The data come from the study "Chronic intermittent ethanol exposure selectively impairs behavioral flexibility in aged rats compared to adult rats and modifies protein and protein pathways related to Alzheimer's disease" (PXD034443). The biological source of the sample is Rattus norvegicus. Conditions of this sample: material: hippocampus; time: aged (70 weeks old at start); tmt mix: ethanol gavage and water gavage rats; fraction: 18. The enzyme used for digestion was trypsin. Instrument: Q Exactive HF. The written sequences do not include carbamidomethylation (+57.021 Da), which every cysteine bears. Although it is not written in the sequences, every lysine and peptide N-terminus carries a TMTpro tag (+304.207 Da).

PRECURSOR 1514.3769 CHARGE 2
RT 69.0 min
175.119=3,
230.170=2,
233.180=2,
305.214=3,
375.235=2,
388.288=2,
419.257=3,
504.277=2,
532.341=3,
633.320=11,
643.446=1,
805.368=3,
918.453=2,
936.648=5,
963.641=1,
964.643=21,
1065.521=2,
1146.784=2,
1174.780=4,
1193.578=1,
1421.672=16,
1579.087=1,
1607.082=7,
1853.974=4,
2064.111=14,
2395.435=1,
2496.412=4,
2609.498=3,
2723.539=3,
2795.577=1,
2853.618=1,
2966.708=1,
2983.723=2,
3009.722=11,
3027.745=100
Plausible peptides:
1. NLKPIKPMQFLGDEETVR 99%
PTMs: only the fixed ones | Calculated mass: 3026.7408 Da | Precursor mass error: -0.5 ppm | Explained intensity: 90% | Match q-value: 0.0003 | Source protein: Phosphoglycerate mutase 1 (Pgam1, P25113)
Interpreted peaks: y1 175.119; intact tag 305.214; y3 375.235; b1 419.257; y4 504.277; b2 532.341; y5 633.320; int(LKP) 643.446; y7 805.368; y8 918.453; a3 936.648; b3 964.643; y9 1065.521; a5 1146.784; b5 1174.780; y10 1193.578; y12 1421.672; a6 1579.087; b6 1607.082; y13 1853.974; y15 2064.111; b13 2395.435; y16 2496.412; y17 2609.498; b17 2853.618; p 3027.745